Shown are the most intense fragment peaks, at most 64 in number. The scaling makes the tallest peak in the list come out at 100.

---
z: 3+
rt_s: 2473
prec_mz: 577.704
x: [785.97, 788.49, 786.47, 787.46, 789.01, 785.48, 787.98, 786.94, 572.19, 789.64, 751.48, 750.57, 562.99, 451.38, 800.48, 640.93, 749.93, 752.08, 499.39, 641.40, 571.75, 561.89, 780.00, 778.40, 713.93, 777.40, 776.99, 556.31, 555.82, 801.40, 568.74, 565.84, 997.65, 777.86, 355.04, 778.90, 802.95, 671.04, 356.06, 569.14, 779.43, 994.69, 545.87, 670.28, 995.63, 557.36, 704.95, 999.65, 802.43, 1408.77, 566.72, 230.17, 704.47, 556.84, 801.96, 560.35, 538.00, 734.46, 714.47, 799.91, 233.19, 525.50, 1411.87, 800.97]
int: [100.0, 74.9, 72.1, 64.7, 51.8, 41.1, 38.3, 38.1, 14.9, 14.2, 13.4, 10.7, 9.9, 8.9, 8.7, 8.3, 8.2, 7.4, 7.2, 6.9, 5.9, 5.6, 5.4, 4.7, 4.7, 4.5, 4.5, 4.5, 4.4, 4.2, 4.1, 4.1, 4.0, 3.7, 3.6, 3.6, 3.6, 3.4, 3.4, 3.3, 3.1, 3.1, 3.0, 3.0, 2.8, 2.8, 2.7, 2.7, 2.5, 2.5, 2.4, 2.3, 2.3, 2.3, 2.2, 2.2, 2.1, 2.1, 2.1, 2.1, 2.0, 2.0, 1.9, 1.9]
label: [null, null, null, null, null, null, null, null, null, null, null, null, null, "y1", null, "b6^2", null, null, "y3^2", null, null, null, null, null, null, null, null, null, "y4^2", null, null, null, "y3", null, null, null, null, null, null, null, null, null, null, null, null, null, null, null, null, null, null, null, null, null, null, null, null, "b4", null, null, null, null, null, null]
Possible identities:
* [TMTpro]-STQLNK[TMTpro]K[TMTpro], probability 0.85
Monoisotopic mass: 1730.0872 Da
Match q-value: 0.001
Source protein: Dynamin-2 (DNM2, P50570)
Position in protein: 503-509
Measured neutral mass: 1730.090 Da

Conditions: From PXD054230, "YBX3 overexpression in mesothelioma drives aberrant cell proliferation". Organism: Homo sapiens. Sample details: material: cultured cells; mixed conditions: mesothelioma patient-derived cell lines 7T, 8T, 13T and healthy primary control cells. The digest was prepared with trypsin. Data were collected with CID fragmentation on Orbitrap Fusion Lumos. Low-resolution MS/MS; allow 0.5 m/z on fragment masses.